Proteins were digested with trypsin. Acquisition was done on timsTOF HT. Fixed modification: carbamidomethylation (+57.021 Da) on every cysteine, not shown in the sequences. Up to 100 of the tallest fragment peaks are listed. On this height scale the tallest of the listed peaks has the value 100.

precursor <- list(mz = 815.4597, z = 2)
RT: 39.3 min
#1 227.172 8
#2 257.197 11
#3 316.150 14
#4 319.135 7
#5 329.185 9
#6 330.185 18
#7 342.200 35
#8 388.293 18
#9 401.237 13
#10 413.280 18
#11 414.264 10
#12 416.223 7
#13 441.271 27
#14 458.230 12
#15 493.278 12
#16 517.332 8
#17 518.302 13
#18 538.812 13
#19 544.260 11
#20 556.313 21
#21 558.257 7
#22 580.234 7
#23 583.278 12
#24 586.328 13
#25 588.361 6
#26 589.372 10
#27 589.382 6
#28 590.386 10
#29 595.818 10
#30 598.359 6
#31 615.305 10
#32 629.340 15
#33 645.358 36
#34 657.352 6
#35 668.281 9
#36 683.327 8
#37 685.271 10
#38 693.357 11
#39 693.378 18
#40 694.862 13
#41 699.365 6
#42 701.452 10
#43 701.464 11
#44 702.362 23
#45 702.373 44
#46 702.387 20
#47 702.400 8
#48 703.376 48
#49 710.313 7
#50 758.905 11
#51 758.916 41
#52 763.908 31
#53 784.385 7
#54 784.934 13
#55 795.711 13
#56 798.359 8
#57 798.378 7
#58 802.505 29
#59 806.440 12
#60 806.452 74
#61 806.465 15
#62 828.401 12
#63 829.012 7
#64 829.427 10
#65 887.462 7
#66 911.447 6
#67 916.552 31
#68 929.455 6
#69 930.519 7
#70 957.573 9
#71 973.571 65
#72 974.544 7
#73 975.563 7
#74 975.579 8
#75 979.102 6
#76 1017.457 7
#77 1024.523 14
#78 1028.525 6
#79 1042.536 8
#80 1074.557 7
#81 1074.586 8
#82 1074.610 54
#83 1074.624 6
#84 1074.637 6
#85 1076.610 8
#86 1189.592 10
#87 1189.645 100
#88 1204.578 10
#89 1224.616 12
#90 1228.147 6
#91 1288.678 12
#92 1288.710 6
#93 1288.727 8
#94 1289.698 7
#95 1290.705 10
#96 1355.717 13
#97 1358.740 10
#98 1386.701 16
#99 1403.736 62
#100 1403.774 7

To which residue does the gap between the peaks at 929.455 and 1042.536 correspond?
A residue mass of 113.084, that of leucine or isoleucine (L/I), matches the observed gap of 113.081.

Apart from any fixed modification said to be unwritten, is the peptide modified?
Negative.

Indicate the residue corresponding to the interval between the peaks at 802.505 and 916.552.
The separation is 114.047, consistent with asparagine (N) at residue mass 114.043.

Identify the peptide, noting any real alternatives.
LIDVDTGNTIAEIKK
Posterior probability: 0.99
Other candidates: none

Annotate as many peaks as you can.
227.172 b2
257.197 y2-H2O
316.150 VDT internal
342.200 b3
388.293 y3
441.271 b4
517.332 y4
586.328 y11-H2O^2
588.361 y5
657.352 b6
693.357 y13-H2O^2
701.452 y6
702.373 y13^2
758.916 y14^2
802.505 y7
806.452 precursor-H2O^2
828.401 b8
911.447 b9-H2O
916.552 y8
929.455 b9
973.571 y9
1024.523 b10-H2O
1042.536 b10
1074.610 y10
1189.645 y11
1224.616 b12-H2O
1288.710 y12
1355.717 b13
1386.701 y13-NH3
1403.736 y13

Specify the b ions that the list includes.
b2, b3, b4, b6, b8, b9, b10 and b13.